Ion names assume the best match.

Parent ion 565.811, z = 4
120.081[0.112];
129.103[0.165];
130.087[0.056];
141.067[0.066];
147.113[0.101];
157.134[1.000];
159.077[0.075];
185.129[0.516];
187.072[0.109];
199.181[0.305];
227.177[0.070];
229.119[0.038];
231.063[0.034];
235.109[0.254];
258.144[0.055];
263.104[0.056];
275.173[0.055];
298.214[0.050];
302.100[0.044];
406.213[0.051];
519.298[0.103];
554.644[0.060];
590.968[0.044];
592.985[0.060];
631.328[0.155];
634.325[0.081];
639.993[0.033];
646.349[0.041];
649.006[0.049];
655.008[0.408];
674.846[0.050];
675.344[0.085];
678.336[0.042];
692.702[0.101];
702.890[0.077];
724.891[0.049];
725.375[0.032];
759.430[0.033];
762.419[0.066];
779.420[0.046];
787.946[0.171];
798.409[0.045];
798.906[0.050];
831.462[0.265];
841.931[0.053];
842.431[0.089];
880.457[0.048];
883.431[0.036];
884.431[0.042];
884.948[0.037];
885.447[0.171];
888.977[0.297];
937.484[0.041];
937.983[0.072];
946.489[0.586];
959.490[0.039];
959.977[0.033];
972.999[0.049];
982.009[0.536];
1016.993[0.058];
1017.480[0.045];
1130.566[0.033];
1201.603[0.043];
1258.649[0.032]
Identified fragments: [(147.113, "y1 +K"), (275.173, "y2 +Q"), (406.213, "y3 +M"), (519.298, "y4 +L"), (634.325, "y5 +D"), (762.419, "y6 +K"), (646.349, "y10 2+"), (702.890, "y11 2+ +I"), (759.430, "y12 2+ +L"), (787.946, "y13 2+ +G"), (831.462, "y14 2+ +S"), (554.644, "y14 3+"), (888.977, "y15 2+ +D"), (592.985, "y15 3+"), (946.489, "y16 2+ +D"), (631.328, "y16 3+"), (982.009, "y17 2+ +A"), (655.008, "y17 3+"), (692.702, "y18 3+ +I"), (185.129, "b2 +AL"), (298.214, "b3 +I"), (129.103, "y1-H2O"), (130.087, "y1-NH3"), (258.144, "y2-NH3"), (880.457, "y15-NH3 2+"), (937.484, "y16-H2O 2+"), (937.983, "y16-NH3 2+"), (972.999, "y17-H2O 2+"), (157.134, "a2"), (159.077, "int AD-CO"), (187.072, "int AD"), (199.181, "int LI-CO"), (227.177, "int LI"), (229.119, "int DL"), (231.063, "int DD"), (302.100, "int ADD")]
Proposed sequence: ALIADDSGLIREMLKDLMQK
Certainty: 99%
Modifications: none | Matched intensity: 78% | Cleavages seen: 15 of 19 | From protein: Chemotaxis protein CheV (cheV-1, Q72G07) | Position in protein: 186-205

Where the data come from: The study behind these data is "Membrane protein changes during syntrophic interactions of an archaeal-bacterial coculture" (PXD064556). The study's record names Nitratidesulfovibrio vulgaris str. Hildenborough and Methanococcus maripaludis S2. Recorded for this sample: material: whole cells; medium: CCMA medium, anaerobic, 37 °C; time: stationary phase. Protein cleavage by trypsin. Spectra were acquired by HCD fragmentation; the instrument was Orbitrap Exploris 480.